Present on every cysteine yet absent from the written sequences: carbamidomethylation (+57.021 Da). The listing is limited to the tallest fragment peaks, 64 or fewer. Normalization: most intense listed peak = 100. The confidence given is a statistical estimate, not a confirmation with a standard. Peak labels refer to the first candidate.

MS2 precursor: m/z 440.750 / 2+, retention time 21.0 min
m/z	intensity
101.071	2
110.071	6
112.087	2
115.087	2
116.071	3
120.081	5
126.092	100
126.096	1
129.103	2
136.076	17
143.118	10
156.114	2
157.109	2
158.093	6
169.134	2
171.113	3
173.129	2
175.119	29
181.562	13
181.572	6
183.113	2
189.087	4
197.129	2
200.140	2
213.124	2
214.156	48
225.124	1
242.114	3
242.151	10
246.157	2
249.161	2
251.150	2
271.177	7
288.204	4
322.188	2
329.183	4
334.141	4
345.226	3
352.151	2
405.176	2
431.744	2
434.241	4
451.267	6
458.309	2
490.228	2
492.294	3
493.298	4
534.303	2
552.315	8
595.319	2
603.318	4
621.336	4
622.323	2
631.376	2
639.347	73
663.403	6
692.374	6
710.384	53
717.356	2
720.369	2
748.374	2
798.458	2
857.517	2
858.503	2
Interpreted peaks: 175.119 is y1 +R | 288.204 is y2 +L | 451.267 is y3 +Y | 552.315 is y4 +T | 639.347 is y5 +S | 710.384 is y6 +A | 242.151 is b2 +K(+42.01)A | 329.183 is b3 +S | 157.109 is y1-H2O | 158.093 is y1-NH3 | 271.177 is y2-NH3 | 434.241 is y3-NH3 | 534.303 is y4-H2O | 621.336 is y5-H2O | 622.323 is y5-NH3 | 692.374 is y6-H2O | 225.124 is b2-NH3 | 143.118 is a1 | 214.156 is a2 | 431.744 is precursor-H2O++ | 189.087 is int ST | 334.141 is int STY-H2O | 352.151 is int STY | 112.087 is immonium R-NH3 | 126.092 is immonium K(ac)-NH3 | 136.076 is immonium Y
Candidates:
  K(+42.01)ASTYLR (very likely, 95%)
Modified residues: acetylation on K1; Chemical formula: C39H65N11O12; Calculated mass: 879.4814 Da; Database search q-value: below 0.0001; Protein: Inositol hexakisphosphate kinase 1 (KCS1, Q12494); Residues: 53-59; Measured neutral mass: 879.485 Da; Residues the ladder does not order: none

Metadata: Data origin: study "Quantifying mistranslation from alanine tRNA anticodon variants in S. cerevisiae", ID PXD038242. Species sampled: Saccharomyces cerevisiae. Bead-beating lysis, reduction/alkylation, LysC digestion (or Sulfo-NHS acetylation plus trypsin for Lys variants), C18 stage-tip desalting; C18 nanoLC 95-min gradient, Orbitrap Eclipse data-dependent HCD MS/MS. Conditions of this sample: material: cells; medium: medium lacking leucine and uracil. Digestion protease: trypsin. Peptides were fragmented with HCD and the spectra were recorded on Orbitrap Eclipse.